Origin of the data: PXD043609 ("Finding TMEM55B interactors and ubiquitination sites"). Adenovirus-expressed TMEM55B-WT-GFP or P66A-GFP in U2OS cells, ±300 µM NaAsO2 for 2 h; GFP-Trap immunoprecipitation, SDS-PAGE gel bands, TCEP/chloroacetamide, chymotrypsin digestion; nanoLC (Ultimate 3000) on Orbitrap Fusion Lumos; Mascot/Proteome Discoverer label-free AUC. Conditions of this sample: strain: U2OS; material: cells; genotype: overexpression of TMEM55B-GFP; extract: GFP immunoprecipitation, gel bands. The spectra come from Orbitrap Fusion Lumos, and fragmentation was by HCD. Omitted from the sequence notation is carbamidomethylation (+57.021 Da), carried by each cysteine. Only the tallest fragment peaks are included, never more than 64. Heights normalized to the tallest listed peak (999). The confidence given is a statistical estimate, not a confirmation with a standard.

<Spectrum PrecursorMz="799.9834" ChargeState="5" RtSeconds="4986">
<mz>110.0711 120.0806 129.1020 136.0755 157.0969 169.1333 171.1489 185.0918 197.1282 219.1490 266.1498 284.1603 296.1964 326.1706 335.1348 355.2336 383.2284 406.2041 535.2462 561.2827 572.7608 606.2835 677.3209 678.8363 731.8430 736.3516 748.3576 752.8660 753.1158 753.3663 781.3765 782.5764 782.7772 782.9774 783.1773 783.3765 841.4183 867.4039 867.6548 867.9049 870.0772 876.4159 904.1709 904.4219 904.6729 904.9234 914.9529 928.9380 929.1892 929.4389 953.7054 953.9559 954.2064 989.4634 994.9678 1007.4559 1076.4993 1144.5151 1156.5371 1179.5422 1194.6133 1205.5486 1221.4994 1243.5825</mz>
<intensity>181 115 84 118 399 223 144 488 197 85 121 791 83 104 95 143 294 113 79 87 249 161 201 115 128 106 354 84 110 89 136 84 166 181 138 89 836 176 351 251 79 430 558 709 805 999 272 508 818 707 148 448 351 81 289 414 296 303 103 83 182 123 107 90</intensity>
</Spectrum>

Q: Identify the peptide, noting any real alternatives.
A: SPVVFSQEDDREVDKLYCFPLDIVHMQAAAEGSSR (firm, 99%)

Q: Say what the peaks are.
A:
110.07: imm(H)
120.08: imm(F)
136.08: imm(Y)
157.10: a2
169.13: PV-CO internal
185.09: b2
197.13: PV internal
266.15: b3-H2O
284.16: b3
296.20: PVV internal
326.17: PLD internal
355.23: a4
383.23: b4
406.20: y4
535.25: y5
561.28: y16+++
572.76: y11++
606.28: y6
677.32: y7
678.84: y13++
736.35: y14++
748.36: y8
782.58: y34^5
782.78: y34^5 M+1
782.98: y34^5 M+2
783.18: y34^5 M+3
841.42: y16++
876.42: y9
914.95: y17++
989.46: b9
994.97: y18++
1007.46: y10
1076.50: y19++
1144.52: y11
1243.58: y12